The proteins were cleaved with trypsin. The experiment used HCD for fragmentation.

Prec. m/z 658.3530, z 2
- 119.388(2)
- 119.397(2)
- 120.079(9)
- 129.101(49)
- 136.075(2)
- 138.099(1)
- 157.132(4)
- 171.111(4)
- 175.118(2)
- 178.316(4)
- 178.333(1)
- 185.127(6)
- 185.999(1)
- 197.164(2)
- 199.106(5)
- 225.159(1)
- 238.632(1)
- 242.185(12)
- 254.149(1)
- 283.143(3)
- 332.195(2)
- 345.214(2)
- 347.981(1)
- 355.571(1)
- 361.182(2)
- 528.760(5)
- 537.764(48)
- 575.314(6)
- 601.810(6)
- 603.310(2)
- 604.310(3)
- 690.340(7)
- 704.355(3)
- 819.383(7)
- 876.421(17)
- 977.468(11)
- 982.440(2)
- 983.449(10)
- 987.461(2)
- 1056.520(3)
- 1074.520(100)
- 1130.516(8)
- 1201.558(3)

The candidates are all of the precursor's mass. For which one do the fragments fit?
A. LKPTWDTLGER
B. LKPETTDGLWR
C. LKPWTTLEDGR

Answer: A (LKPTWDTLGER). The number of matched b and y ions is 10 for A, 6 for B and 7 for C.

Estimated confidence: very strong, 99%
Labelled peaks: 1074.520 (y9), 537.764 (y9++), 876.421 (y7), 242.185 (b2), 977.468 (y8), 690.340 (y6), 601.810 (y10++), 575.314 (y5), 199.106 (internal-PT), 528.760 (y9-H2O++), 171.111 (internal-LG), 175.118 (y1), 361.182 (y3), 225.159 (b2-NH3)
Apparently also in the isolation window: LAFYDTGSNPTK (2+, m/z 657.32): 185.127 (b2), 332.195 (b3), 345.214 (y3), 603.310 (y6), 704.355 (y7), 819.383 (y8), 982.440 (y9)